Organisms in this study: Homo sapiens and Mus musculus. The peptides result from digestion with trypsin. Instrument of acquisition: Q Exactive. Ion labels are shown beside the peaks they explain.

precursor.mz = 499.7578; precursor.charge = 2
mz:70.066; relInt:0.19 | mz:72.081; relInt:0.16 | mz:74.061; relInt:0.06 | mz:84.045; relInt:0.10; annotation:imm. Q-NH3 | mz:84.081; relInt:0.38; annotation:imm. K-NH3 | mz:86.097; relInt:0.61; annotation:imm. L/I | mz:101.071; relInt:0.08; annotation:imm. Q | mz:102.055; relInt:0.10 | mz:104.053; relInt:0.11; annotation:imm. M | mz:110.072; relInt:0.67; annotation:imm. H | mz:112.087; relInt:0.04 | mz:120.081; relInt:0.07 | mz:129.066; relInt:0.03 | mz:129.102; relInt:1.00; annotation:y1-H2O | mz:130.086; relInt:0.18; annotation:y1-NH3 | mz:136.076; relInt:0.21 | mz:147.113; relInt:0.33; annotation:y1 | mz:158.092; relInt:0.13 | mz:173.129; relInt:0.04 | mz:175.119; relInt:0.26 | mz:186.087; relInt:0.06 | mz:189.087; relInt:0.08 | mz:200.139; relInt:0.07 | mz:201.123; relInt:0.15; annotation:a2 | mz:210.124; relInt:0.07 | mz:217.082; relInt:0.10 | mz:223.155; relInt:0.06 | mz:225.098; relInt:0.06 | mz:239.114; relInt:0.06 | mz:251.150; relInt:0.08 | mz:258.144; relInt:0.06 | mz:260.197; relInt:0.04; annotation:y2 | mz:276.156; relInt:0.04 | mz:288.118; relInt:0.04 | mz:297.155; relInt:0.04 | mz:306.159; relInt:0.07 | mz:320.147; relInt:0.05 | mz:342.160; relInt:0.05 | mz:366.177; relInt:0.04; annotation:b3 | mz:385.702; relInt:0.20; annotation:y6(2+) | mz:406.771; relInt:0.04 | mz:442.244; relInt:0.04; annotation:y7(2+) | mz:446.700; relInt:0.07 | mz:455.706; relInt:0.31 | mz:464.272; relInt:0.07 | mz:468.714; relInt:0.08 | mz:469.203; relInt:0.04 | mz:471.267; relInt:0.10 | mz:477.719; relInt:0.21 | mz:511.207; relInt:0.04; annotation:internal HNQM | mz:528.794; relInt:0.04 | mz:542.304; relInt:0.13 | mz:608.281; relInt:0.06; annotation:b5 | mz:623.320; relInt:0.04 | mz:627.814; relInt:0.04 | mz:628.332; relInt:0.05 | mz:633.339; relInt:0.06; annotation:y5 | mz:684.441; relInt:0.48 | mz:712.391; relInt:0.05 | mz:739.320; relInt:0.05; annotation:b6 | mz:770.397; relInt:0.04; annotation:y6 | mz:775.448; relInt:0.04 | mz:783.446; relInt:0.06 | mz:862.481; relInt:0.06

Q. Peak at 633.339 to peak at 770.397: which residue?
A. The step is 137.058; histidine (H) has residue mass 137.059 and matches it.

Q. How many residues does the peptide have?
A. A total of 8 residues.

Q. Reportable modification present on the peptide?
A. Negative.

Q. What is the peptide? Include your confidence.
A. DLHNQMIK 0.99
Looks chimeric with: SEAGLAGAPAR [z=2] - y1 at 175.119, b2 at 217.082, b3 at 288.118, y5 at 471.267, y6 at 542.304, y9 at 783.446